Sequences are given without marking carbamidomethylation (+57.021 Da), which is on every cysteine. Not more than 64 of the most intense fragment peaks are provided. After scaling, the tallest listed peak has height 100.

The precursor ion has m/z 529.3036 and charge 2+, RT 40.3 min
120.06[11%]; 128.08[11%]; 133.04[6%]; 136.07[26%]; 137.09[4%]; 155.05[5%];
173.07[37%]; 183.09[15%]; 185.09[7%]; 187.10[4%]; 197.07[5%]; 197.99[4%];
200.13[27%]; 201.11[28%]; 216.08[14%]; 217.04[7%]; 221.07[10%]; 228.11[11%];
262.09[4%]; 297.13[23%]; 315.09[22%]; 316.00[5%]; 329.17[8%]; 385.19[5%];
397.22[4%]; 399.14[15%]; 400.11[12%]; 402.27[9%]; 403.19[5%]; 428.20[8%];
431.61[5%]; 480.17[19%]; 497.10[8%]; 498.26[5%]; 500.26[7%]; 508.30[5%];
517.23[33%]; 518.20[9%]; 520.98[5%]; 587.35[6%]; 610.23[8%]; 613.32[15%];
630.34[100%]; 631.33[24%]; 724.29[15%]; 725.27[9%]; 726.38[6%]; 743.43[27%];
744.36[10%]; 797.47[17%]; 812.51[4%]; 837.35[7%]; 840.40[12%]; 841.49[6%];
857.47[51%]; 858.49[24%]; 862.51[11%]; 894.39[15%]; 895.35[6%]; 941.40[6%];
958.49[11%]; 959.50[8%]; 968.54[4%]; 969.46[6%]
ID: VTNIIDRLN
Match probability: 0.50
Close rivals: VTNILDRLN (0.50)
The I/L forms fit the peaks equally well.
Neutral mass: 1056.593 Da
Ion assignments, taking the likeliest candidate: y_5 (630.34); y_7 (857.47); a_2 (173.07); y_4 (517.23); b_2 (201.11); y_6 (743.43); y_7 iso1 (858.49); y_5 iso1 (631.33); b_3-H2O (297.13); b_3 (315.09); b_2-H2O (183.09); y_5-NH3 (613.32); y_7-NH3 (840.40); y_8 (958.49); y_2-H2O (228.11); y_6 iso1 (744.36); y_3 (402.27); y_4 iso1 (518.20); b_4 (428.20); y_8 iso1 (959.50); y_4-NH3 (500.26); y_1 (133.04); y_8-NH3 (941.40); y_7-NH3 iso1 (841.49); y_3-NH3 (385.19); b_7 (812.51)

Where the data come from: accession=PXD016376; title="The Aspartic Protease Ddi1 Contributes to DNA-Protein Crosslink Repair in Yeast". This one is from Saccharomyces cerevisiae. Recorded for this sample: material: chromatin fraction. Digest: trypsin. The spectra come from Orbitrap Fusion, and fragmentation was by HCD. The fragment scans are low resolution (about ±0.5 m/z).